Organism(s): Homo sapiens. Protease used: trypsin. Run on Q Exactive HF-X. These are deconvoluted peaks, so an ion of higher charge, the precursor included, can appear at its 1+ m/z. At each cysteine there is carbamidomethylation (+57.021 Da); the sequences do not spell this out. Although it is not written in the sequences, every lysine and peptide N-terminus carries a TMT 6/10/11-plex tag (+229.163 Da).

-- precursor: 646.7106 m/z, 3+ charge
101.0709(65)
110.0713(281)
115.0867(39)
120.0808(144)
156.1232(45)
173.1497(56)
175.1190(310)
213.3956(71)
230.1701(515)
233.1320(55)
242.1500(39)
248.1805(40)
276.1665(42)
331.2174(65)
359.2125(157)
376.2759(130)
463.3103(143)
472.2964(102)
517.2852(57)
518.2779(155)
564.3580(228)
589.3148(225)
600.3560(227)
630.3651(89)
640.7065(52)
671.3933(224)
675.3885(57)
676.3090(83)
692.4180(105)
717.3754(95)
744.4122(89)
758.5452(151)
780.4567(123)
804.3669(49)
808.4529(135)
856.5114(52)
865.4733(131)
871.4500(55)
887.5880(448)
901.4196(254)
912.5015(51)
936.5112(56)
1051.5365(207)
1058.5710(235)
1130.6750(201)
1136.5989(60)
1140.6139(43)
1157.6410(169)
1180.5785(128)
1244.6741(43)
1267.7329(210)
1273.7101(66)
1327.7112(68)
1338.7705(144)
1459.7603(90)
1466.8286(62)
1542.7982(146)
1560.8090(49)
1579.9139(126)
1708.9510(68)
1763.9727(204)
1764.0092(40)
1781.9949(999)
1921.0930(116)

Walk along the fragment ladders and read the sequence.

A precursor at m/z 646.7106 with charge 3+ means a neutral mass of 1937.110 Da.

Series: y; read from: C-terminus; start: water plus a proton (19.018):
y1 175.1190: +156.1012 = R
y? 758.5452: +583.4262 = an unresolved gap
y? 887.5880: +129.0428 = E
y? 1130.6750: +243.0870 = perhaps D + Q, or E + N, or G + W (order unknown)
y? 1267.7329: +137.0579 = H
y? 1338.7705: +71.0376 = A
y? 1466.8286: +128.0581 = Q
y? 1579.9139: +113.0853 = L/I
Between the last y ion and the whole peptide (MH+): 358.20 = E with the terminal +229.16

b ladder, read from the N-terminal end, beginning with a proton (1.007):
b1 359.2125: +358.2052 = E with the terminal +229.16
b2 472.2964: +113.0839 = L/I
b3 600.3560: +128.0596 = Q
b4 671.3933: +71.0373 = A
b5 808.4529: +137.0596 = H
b6 865.4733: +57.0204 = G
b7 936.5112: +71.0379 = A
b8 1051.5365: +115.0253 = D
b9 1180.5785: +129.0420 = E
b? 1764.0092: +583.4307 = an unresolved gap
Delta mass, final b ion to full peptide (MH+ minus water): 156.10 = R

What the steps support is ELQAHGADE<gap 583.4307>R; they leave the rest open. Read L as L or I.

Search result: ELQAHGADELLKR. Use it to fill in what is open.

Gap 583.4307 -> LLK[+229.1629] (583.426)
Peptide mass: 1937.110 Da (calculated).

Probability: 99%
What each peak is: 101.0709 (Q immonium) | 110.0713 (H immonium) | 175.1190 (y1) | 230.1701 (tag ion) | 331.2174 (a1) | 359.2125 (b1) | 472.2964 (b2) | 600.3560 (b3) | 640.7065 (p-18^3+) | 671.3933 (b4) | 758.5452 (y4) | 780.4567 (a5) | 808.4529 (b5) | 865.4733 (b6) | 887.5880 (y5) | 936.5112 (b7) | 1051.5365 (b8) | 1130.6750 (y8) | 1180.5785 (b9) | 1267.7329 (y9) | 1338.7705 (y10) | 1466.8286 (y11) | 1579.9139 (y12) | 1764.0092 (b12)